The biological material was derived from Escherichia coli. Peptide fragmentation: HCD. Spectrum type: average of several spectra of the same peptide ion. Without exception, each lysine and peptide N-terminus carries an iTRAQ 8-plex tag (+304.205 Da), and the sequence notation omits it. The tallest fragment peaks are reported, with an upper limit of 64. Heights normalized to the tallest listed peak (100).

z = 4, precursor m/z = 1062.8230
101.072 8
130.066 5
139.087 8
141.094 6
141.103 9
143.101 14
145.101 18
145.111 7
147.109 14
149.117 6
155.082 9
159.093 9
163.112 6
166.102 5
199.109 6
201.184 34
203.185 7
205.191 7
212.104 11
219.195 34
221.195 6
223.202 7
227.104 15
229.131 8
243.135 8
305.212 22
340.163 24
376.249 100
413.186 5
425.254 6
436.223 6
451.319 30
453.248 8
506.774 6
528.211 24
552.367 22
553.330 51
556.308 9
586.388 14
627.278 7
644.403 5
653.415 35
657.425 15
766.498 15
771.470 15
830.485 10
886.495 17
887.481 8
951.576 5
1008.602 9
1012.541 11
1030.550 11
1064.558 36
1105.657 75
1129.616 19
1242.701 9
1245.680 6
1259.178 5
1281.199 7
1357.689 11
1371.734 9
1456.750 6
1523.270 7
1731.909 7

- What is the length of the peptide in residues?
  Peptide length = 31 residues.

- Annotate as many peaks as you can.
  376.249,b(1)
1105.657,y(8)
553.330,y(8)^2
653.415,y(3)
451.319,y(1)
340.163,int PGGQ
528.211,int PEWD
305.212,intact tag
552.367,y(2)
1129.616,b(9)
886.495,b(6)
766.498,y(4)
227.104,int PE
771.470,b(5)
657.425,b(4)
586.388,b(3)
212.104,int PN
1012.541,b(8)-H2O
1030.550,b(8)
830.485,int PNKW
1242.701,b(10)
1008.602,y(7)
159.093,immonium W
1371.734,b(11)
155.082,int PG
101.072,immonium Q
453.248,int PGGQL
243.135,int LE
1731.909,y(13)
1281.199,y(17)^2
627.278,int PEWDV
1456.750,b(21)-NH3^2
199.109,int TP
1259.178,b(18)^2
951.576,y(6)
644.403,int PNK
413.186,int WPE

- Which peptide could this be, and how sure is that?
  - APLANN[Deamidated]GSVLEQSTPNKWPEWDVPGGQLTTK [98%]

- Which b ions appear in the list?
  b1, b3, b4, b5, b6, b8, b9, b10, b11 and b18.

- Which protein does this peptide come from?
  Glucose-1-phosphatase (agp, P19926), residues 44 to 74.